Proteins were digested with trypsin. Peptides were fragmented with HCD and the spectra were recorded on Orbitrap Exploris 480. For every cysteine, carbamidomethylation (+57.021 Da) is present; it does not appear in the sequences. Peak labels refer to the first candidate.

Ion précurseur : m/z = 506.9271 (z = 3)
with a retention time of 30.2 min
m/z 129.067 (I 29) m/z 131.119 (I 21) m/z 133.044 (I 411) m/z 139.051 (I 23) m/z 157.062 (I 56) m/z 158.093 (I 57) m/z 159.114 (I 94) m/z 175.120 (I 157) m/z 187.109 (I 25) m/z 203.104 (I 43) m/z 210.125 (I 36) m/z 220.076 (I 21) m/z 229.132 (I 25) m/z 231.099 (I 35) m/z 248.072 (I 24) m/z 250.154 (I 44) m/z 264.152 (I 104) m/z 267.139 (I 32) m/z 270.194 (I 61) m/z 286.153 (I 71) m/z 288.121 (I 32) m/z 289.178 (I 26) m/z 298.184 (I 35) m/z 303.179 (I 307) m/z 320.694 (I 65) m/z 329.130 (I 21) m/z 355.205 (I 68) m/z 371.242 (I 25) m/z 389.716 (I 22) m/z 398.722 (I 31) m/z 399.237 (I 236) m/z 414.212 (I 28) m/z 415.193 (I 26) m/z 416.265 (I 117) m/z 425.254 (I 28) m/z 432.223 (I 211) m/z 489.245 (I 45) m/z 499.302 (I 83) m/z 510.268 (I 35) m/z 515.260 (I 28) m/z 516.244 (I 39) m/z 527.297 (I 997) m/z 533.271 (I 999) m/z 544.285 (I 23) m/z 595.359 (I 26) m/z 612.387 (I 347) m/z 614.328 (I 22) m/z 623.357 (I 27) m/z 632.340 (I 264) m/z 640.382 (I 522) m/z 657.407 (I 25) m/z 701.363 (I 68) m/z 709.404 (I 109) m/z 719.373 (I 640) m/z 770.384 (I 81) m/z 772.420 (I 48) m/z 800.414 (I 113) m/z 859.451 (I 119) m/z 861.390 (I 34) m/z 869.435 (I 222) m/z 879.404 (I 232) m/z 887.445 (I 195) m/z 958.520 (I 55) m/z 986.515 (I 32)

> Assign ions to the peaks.
y1+ +R at 175.120, y3+ +GA at 303.179, y4+ +E at 432.223, y5+ +T at 533.271, y5++ at 267.139, y6+ +V at 632.340, y7+ +S at 719.373, y8+ +C at 879.404, b2+ +RL at 270.194, b3+ +E at 399.237, b4+ +Q at 527.297, b4++ at 264.152, b5+ +L at 640.382, b5++ at 320.694, b6+ +C at 800.414, b7+ +S at 887.445, b8+ +V at 986.515, b9++ +T at 544.285, y1-NH3+ at 158.093, y2-NH3+ at 229.132, y3-NH3+ at 286.153, y4-H2O+ at 414.212, y4-NH3+ at 415.193, y5-H2O+ at 515.260, y5-NH3+ at 516.244, y6-H2O+ at 614.328, y7-H2O+ at 701.363, y8-H2O+ at 861.390, b4-NH3+ at 510.268, b5-NH3+ at 623.357, b7-H2O+ at 869.435, a3+ at 371.242, a4+ at 499.302, a5+ at 612.387, a6+ at 772.420, a7+ at 859.451, a8+ at 958.520, internal GA at 129.067, internal SV-CO at 159.114, internal SV at 187.109, internal TE-CO at 203.104, internal CS-CO at 220.076, internal TE at 231.099, internal CS at 248.072, internal TEG at 288.121, C(cam) immonium at 133.044

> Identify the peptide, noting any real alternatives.
RLEQLCSVTEGAR 0.99

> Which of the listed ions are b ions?
b2, b3, b4, b5, b6, b7, b8 and b9.

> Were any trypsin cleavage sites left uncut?
n = 1; after R1.

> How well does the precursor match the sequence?
Computed m/z 506.9280, giving -1.7 ppm error.